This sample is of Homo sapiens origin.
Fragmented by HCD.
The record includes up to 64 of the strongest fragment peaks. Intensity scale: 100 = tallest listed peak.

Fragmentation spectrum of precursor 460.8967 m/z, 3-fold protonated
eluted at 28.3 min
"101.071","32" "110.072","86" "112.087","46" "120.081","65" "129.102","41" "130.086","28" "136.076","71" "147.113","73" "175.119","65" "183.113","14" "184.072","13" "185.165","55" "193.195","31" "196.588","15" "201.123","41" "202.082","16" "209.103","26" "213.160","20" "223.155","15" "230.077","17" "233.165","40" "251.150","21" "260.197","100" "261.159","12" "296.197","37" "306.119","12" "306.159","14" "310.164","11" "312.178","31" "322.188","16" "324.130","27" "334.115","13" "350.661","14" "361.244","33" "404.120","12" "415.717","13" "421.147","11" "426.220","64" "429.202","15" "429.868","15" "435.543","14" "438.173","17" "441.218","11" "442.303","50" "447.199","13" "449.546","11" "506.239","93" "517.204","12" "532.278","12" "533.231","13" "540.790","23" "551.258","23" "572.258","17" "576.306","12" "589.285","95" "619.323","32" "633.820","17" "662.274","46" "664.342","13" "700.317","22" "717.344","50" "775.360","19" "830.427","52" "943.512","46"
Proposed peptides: {"NDAHLLQYNHR": "99%"}
Modifications: none
Molecular formula: C59H89N21O18
Explained intensity: 49%
Bonds covered: 10 of 10
Source protein: Galectin-3 (LGALS3, P17931)
Position in protein: 214-224
Protein's organism: Homo sapiens
Precursor neutral mass: 1379.668 Da
Peak labels: y4 at 589.285 | immonium H at 110.072 | immonium Y at 136.076 | y1 at 175.119 | y3 at 426.220 | y6 at 830.427 | y5 at 717.344 | immonium R-NH3 at 112.087 | y7 at 943.512 | immonium Q at 101.071 | y2 at 312.178 | internal DAH at 324.130 | internal AH at 209.103 | y8(2+) at 540.790 | b5 at 551.258 | y5-NH3 at 700.317 | internal HL at 251.150 | y10(2+) at 633.820 | b4 at 438.173 | b2 at 230.077 | y4-NH3 at 572.258 | internal AHL at 322.188 | a2 at 202.082 | internal HL-CO at 223.155 | y5-NH3(2+) at 350.661 | b6 at 664.342 | y6(2+) at 415.717 | y9(2+) at 576.306 | y8-NH3(2+) at 532.278 | b4-NH3 at 421.147